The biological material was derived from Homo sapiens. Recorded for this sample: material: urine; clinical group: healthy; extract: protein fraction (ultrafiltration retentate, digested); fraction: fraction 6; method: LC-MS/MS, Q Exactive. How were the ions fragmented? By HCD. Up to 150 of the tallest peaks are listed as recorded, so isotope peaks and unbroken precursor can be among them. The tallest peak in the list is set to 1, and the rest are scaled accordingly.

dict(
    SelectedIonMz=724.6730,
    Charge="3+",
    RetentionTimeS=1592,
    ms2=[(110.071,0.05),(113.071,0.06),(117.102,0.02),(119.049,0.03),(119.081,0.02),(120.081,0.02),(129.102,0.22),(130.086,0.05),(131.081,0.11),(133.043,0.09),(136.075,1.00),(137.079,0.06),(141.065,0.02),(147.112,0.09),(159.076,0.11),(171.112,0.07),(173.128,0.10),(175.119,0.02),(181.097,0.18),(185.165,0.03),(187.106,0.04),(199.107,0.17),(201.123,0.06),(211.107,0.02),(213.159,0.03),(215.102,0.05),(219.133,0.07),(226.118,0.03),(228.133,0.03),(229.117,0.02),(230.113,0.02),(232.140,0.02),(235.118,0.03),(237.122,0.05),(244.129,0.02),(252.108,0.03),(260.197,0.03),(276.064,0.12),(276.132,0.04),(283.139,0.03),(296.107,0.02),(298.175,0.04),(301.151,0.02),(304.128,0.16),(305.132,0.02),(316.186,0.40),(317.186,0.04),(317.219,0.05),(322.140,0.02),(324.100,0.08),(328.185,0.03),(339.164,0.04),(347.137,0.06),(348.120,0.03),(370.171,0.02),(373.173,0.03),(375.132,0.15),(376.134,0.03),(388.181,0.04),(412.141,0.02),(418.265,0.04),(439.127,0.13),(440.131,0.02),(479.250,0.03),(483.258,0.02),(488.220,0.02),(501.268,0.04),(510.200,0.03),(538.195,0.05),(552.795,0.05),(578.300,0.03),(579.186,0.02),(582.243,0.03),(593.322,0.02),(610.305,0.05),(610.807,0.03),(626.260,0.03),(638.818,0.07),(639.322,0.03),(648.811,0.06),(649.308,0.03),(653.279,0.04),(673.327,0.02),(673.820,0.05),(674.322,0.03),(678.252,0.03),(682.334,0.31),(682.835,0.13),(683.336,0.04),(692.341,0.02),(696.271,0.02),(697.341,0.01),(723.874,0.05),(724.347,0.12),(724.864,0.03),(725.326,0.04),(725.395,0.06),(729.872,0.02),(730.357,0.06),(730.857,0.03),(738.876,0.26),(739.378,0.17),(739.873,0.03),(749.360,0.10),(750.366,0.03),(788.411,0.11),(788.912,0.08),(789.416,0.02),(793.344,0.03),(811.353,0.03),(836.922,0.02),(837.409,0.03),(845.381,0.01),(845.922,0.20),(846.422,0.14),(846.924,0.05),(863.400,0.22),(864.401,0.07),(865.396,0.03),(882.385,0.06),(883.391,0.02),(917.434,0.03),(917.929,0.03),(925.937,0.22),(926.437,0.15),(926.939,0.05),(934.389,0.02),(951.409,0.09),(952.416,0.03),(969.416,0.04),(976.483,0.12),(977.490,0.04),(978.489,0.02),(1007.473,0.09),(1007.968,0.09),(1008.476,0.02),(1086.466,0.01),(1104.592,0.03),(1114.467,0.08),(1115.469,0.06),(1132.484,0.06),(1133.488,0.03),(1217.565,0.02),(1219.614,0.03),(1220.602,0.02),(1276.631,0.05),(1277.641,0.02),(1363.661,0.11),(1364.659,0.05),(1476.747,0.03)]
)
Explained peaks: y1-18 (129.102); y1-17 (130.086); a2 (131.081); immonium C(cam) (133.043); immonium Y (136.075); immonium Y+i (137.079); b2-18 (141.065); y1 (147.112); b2 (159.076); internal-GI (171.112); internal-VI-28 (185.165); internal-DV-28 (187.106); y4-17^2 (201.123); internal-VI (213.159); internal-DV (215.102); internal-IN (228.133); internal-DK (244.129); y2 (260.197); internal-C[Carbamidomethyl]D (276.064); internal-YC[Carbamidomethyl]-28 (296.107); internal-GDK (301.151); b3-18 (304.128); b3-18+i (305.132); y3 (317.219); b3 (322.140); internal-YC[Carbamidomethyl] (324.100); internal-DVI (328.185); internal-ISGD (373.173); internal-C[Carbamidomethyl]DV (375.132); internal-C[Carbamidomethyl]DV+i (376.134); internal-SGDK (388.181); y4 (418.265); internal-YC[Carbamidomethyl]D (439.127); internal-YC[Carbamidomethyl]D+i (440.131); internal-C[Carbamidomethyl]DVI (488.220); internal-YC[Carbamidomethyl]DV (538.195); y10^2 (552.795); y5 (578.300); b5-18 (579.186); y11^2 (610.305); y11^2+i (610.807); y12^2 (638.818); y12^2+i (639.322); y13-18^2 (673.327); y13-17^2 (673.820); y13-17^2+i (674.322); b6-18 (678.252); y13^2 (682.334); y13^2+i (682.835); y13^2+2i (683.336); y6 (692.341); b6 (696.271); y14-18^2 (729.872); y14-17^2 (730.357); y14-17^2+i (730.857); y14^2 (738.876); y14^2+i (739.378); y14^2+2i (739.873); y7 (749.360); y7+i (750.366); y15^2 (788.411); y15^2+i (788.912); y15^2+2i (789.416); y16-18^2 (836.922); y16-17^2 (837.409); y16^2 (845.922); y16^2+i (846.422); y16^2+2i (846.924); y8 (863.400); y8+i (864.401); y17-17^2 (917.434); y17-17^2+i (917.929); y17^2 (925.937); y17^2+i (926.437); y17^2+2i (926.939); y9 (976.483); y9+i (977.490); y9+2i (978.489); y18^2 (1007.473); y18^2+i (1007.968); y18^2+2i (1008.476); y10 (1104.592); y11 (1219.614); y12 (1276.631); y12+i (1277.641); y13 (1363.661); y13+i (1364.659); y14 (1476.747)
Best candidate: GTYC[Carbamidomethyl]DVISGDKINGNC[Carbamidomethyl]TGIK (very high, 99%)
Molecular formula: C89H146N26O33S2
Precursor mass error: -0.7 ppm
Matched intensity: 70%
Backbone bonds with an ion: 18 of 19
Neutral mass: 2170.997 Da